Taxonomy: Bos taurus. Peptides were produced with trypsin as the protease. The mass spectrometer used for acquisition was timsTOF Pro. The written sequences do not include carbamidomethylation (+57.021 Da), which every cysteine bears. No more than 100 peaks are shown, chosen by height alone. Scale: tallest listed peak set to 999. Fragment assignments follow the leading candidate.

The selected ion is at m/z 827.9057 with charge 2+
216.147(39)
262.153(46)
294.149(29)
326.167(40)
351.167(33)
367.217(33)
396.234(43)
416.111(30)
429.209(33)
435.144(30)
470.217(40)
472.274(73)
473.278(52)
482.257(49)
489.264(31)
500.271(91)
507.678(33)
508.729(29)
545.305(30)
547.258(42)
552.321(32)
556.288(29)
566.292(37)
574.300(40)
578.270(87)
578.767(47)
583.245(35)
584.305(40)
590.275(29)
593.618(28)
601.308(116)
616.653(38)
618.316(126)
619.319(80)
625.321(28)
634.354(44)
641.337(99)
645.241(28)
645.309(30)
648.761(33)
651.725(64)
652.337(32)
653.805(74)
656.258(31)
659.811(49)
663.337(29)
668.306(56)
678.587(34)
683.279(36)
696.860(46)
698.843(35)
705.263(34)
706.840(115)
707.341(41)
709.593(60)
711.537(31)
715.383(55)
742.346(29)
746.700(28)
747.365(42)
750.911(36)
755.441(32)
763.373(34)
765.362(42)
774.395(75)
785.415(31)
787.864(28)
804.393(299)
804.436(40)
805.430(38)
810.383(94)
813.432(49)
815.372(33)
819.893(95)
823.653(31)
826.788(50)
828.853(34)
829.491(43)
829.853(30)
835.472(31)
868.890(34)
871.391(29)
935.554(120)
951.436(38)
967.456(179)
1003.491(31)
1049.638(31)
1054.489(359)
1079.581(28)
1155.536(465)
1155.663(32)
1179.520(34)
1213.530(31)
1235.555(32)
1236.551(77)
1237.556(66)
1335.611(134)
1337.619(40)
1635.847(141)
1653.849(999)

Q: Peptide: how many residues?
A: 14 residues.

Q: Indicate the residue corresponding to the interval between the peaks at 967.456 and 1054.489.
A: Spacing 87.033 -> serine (S), residue mass 87.032.

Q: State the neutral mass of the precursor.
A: Mass (neutral) 1653.797 Da, computed as (m/z − 1.00728) × 2.

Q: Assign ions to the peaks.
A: 262.153: y2; 618.316: y5; 804.393: y6; 967.456: y7; 1054.489: y8; 1155.536: y9; 578.270: y9++; 706.840: y12++; 763.373: y13++; 500.271: b5; 601.308: b6; 482.257: b5-H2O; 472.274: a5; 578.767: y9++ M+1; 619.319: y5 M+1; 707.341: y12++ M+1

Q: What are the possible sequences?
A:
1. EISGLTSYWENLSR | almost certain

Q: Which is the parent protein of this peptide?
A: Tax1-binding protein 1 homolog (TAX1BP1, Q2KJE0), residues 597 to 610.

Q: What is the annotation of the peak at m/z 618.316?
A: The peak at m/z 618.316 is y5: the last 5 residues (ENLSR), charge 1+.

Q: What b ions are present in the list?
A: b5 and b6.

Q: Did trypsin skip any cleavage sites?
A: Count: 0.